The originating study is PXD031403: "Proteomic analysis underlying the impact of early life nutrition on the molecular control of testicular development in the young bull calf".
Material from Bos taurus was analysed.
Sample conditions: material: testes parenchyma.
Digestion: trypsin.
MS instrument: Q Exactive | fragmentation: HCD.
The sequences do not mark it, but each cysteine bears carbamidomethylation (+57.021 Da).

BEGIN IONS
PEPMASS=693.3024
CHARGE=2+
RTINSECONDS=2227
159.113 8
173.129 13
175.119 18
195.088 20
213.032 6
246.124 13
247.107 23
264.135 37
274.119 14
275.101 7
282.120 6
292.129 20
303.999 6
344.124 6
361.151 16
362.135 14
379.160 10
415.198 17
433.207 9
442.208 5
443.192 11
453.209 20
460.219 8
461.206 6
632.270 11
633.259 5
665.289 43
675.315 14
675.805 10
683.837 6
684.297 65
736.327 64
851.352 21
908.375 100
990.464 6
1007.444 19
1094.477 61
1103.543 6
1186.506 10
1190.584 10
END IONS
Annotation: [(175.119, "y(1)+"), (453.209, "y(3)+"), (665.289, "y(5)+"), (736.327, "y(6)+"), (851.352, "y(7)+"), (908.375, "y(8)+"), (1007.444, "y(9)+"), (1094.477, "y(10)+"), (292.129, "b(2)+"), (379.160, "b(3)+"), (274.119, "b(2)-H2O+"), (275.101, "b(2)-NH3+"), (361.151, "b(3)-H2O+"), (362.135, "b(3)-NH3+"), (460.219, "b(4)-H2O+"), (461.206, "b(4)-NH3+"), (632.270, "b(6)-H2O+"), (264.135, "a(2)+"), (684.297, "parent-H2O++")]
Potential peptides:
1. QYSVGDAPDYDR - 99%
Modifications: none
Elemental formula: C59H84N16O23
Calculated mass: 1384.5895 Da
Precursor mass error: +0.5 ppm
Intensity explained: 73%
Backbone bonds with an ion: 8 of 11
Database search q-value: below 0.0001
Neutral mass: 1384.590 Da
Order not shown by the fragments: Q1-Y2, P8-D9, Y10-D11